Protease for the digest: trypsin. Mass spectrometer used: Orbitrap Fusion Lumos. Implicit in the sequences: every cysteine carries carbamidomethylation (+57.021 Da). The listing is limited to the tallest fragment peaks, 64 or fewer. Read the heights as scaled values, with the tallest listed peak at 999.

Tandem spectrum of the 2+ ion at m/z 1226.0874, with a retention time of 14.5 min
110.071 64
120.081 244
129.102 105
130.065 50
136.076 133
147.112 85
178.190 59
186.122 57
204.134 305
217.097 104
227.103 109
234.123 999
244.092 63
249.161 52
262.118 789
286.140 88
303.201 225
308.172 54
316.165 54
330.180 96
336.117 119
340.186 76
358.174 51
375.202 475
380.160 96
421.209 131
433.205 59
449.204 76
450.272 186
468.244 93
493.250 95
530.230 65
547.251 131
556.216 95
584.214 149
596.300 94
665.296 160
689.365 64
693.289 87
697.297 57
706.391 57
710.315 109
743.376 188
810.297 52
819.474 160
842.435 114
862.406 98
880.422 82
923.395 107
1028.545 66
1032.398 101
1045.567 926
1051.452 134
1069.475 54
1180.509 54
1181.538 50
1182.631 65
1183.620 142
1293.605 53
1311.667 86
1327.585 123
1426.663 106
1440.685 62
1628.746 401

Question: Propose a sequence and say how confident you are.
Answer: NFIGDYIGMEEHPELQQFVGK [99%]

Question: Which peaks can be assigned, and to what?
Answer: {"110.071": "immonium H", "120.081": "immonium F", "129.102": "y1-H2O", "136.076": "immonium Y", "147.112": "y1", "186.122": "y2-H2O", "204.134": "y2", "227.103": "int. PE", "234.123": "a2", "262.118": "b2", "286.140": "int. IGD", "303.201": "y3", "336.117": "int. GDY", "340.186": "int. PEL", "358.174": "b3-NH3", "375.202": "b3", "433.205": "int. FIGD", "449.204": "int. IGDY", "450.272": "y4", "468.244": "int. PELQ", "530.230": "b5-NH3", "547.251": "b5", "596.300": "int. PELQQ", "689.365": "y6-NH3", "693.289": "b6-NH3", "706.391": "y6", "710.315": "b6", "743.376": "int. PELQQF", "819.474": "y7", "862.406": "b8-H2O", "880.422": "b8", "1028.545": "y9-NH3", "1045.567": "y9", "1182.631": "y10", "1311.667": "y11", "1628.746": "y14"}

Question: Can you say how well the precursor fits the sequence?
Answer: The theoretical value, m/z 1226.0861, yields a relative error of +1.1 ppm.

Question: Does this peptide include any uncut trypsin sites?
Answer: No missed cleavages.

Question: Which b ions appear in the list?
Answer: b2, b3, b5, b6 and b8.

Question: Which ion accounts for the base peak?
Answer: It is a2 at m/z 234.123: the first 2 residues (NF), charge 1+, minus CO.